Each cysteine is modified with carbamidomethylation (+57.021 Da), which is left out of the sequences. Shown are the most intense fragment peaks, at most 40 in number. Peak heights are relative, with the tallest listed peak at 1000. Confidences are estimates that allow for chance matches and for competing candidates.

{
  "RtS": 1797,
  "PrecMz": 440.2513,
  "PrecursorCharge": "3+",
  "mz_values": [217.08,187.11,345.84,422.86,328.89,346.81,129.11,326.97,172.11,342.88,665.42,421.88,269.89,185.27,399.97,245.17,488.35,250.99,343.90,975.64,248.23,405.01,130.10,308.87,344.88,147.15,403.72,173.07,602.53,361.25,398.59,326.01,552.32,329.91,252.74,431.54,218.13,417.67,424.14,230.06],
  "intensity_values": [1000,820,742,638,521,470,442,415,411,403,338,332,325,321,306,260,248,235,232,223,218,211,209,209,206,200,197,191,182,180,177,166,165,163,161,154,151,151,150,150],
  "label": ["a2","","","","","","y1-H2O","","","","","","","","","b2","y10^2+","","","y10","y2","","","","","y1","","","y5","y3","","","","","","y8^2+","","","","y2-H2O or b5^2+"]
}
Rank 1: MLVGGSGDIKLTK
Certainty: almost certain
Mods: none | Calculated monoisotopic mass: 1317.7326 Da | Precursor error: -0.4 ppm | Share of listed intensity explained: 27% | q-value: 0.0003

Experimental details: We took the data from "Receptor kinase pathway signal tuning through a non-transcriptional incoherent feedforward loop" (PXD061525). The sample is from Arabidopsis thaliana. Experimental condition: treatment: CLE45 peptide; material: seedlings; dose: 20 nM; time: 2 h treatment; extract: anti-GFP immunoprecipitate, MAKR5 gel band 60-100 kDa. Peptides were generated by digestion with trypsin. The mass spectrometer used for acquisition was Orbitrap Fusion. Fragment tolerance: 0.5 m/z.